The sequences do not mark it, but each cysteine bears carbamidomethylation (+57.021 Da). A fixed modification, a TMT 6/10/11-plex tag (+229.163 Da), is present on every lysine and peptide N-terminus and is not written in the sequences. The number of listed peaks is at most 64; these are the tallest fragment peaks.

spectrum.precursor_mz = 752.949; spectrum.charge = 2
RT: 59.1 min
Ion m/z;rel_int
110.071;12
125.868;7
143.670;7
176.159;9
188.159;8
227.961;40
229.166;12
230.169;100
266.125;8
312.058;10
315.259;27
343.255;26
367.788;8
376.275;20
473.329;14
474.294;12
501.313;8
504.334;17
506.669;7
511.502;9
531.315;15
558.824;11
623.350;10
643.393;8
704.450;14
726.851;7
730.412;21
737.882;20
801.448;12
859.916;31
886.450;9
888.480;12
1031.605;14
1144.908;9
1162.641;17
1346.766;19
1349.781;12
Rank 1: IMGAQASLQK
Confidence in the match: 0.99
Calculated monoisotopic mass: 1503.8849 Da
Backbone bonds with an ion: 8 of 9
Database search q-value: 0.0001
Organism: Drosophila melanogaster
Neutral mass: 1503.883 Da
Stretches of unproven order: A4-Q5
Labelled peaks: [(230.169, "tag ion"), (315.259, "a1"), (343.255, "b1"), (376.275, "y1"), (474.294, "b2"), (504.334, "y2"), (531.315, "b3"), (704.450, "y4"), (730.412, "b5"), (801.448, "b6"), (888.480, "b7"), (1031.605, "y8"), (1162.641, "y9")]

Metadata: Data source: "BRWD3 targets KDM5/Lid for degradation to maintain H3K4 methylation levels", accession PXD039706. The sample derives from Drosophila melanogaster. Sample details: material: embryos; time: 18-24 h after egg laying; extract: anti-HA immunoprecipitation; mixed conditions: BRWD3-HA IP and Oregon-R control IP, 3 replicates each. Proteins were subjected to digestion with trypsin. Data were collected with HCD fragmentation on Orbitrap Fusion.